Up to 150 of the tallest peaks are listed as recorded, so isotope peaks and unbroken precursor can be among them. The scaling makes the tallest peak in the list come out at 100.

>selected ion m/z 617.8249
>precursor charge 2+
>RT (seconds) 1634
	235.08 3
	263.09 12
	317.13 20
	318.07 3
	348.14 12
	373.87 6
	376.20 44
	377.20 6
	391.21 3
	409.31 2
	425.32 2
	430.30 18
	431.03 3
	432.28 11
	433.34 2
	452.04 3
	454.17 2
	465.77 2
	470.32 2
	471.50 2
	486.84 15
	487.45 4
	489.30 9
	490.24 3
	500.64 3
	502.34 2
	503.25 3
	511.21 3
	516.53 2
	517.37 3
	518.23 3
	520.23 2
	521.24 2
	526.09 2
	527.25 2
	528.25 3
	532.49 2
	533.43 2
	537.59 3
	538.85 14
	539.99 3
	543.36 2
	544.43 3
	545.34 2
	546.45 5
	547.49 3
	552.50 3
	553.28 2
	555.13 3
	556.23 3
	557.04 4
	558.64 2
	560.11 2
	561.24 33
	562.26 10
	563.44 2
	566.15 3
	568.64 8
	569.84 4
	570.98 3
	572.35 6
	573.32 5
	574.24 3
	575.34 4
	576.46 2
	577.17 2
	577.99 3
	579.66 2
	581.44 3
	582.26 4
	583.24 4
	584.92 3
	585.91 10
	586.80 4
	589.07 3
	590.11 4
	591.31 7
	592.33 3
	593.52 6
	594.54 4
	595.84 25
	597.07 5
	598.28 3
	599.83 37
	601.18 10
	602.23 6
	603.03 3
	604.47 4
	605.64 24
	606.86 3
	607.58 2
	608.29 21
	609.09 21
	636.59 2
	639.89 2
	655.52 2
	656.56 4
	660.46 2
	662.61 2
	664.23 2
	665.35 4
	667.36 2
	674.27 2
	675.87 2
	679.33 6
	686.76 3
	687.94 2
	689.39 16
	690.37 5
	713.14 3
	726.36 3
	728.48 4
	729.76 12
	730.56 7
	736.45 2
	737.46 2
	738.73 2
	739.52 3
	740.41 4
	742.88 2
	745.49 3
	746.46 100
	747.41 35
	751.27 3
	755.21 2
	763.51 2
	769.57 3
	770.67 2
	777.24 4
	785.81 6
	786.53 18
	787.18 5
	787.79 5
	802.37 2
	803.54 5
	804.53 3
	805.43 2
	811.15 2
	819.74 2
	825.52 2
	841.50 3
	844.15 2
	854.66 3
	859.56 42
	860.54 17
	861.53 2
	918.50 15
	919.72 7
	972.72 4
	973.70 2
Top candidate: [+27.9949]-AYLLGKEDAAR - 85%; or something else - 15%
Modified residues: formylation on the N-terminus
Calculated mass: 1233.6354 Da
Bond coverage: 7 of 10
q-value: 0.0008
Organism: Homo sapiens
Observed mass: 1233.635 Da
Order not fixed by the main ion series: A1-Y2, A9-R11
Ions assigned:
  263.09 b2
  317.13 y3
  348.14 a3
  376.20 b3
  377.20 b3 iso1
  430.30 y8(2+)
  432.28 y4
  433.34 y4 iso1
  486.84 y9(2+)
  489.30 b4
  490.24 b4 iso1
  561.24 y5
  562.26 y5 iso1
  689.39 y6
  690.37 y6 iso1
  746.46 y7
  747.41 y7 iso1
  786.53 b7-NH3
  803.54 b7
  804.53 b7 iso1
  841.50 y8-H2O
  859.56 y8
  860.54 y8 iso1
  918.50 b8

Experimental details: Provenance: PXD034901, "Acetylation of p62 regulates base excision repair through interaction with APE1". The sample analysed here came from Homo sapiens. Cleavage enzyme: trypsin. Which instrument and fragmentation? LTQ Orbitrap Elite and CID. Fragment m/z values are accurate only to about 0.5.